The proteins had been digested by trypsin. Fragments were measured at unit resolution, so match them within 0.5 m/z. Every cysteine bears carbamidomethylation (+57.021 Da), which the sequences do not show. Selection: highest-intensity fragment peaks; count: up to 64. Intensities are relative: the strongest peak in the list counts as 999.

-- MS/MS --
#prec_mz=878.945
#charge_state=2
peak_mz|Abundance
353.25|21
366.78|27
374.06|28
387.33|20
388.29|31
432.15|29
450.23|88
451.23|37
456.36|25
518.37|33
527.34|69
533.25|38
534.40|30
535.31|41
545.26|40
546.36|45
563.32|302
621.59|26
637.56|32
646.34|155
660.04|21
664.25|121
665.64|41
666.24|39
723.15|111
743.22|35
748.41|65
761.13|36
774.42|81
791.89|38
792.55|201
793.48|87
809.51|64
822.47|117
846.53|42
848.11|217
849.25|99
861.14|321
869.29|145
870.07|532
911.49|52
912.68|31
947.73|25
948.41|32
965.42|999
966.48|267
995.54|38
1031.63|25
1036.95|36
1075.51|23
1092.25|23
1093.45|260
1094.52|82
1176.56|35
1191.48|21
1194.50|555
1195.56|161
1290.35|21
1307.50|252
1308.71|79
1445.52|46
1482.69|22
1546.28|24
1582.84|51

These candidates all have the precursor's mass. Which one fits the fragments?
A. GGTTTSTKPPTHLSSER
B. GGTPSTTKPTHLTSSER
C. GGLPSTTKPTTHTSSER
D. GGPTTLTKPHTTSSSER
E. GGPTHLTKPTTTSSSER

GGPTHLTKPTTTSSSER, listed as E. Series b and y, matched ions: 2 for A, 4 for B, 2 for C, 7 for D and 14 for E.

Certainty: near certain
Fragment assignments: 666.24 -> y6, 965.42 -> y9, 1093.45 -> y10, 1194.50 -> y11, 1307.50 -> y12, 723.15 -> y13^2, 450.23 -> b5, 563.32 -> b6, 664.25 -> b7, 792.55 -> b8, 1582.84 -> b16, 374.06 -> y3-17, 948.41 -> y9-17, 1075.51 -> y10-18, 1176.56 -> y11-18, 432.15 -> b5-18, 545.26 -> b6-18, 646.34 -> b7-18, 774.42 -> b8-18, 535.31 -> a6, 870.07 -> parent-18^2, 451.23 -> b5 M+1, 793.48 -> b8 M+1, 966.48 -> y9 M+1, 1094.52 -> y10 M+1, 1195.56 -> y11 M+1